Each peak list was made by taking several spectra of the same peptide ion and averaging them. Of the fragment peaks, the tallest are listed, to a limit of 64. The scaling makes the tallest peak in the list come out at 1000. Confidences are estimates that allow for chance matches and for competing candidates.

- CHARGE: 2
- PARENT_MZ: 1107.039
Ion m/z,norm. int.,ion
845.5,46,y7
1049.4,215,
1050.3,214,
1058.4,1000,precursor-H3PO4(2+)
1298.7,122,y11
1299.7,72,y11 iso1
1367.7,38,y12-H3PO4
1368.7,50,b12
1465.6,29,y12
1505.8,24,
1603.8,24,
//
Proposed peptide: INVNGIHS(ph)PLNESLQNLDR
Probability: 60%

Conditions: The sample was prepared from Plasmodium falciparum. The peptide ions were fragmented by CID. Low-resolution MS/MS; allow 0.5 m/z on fragment masses.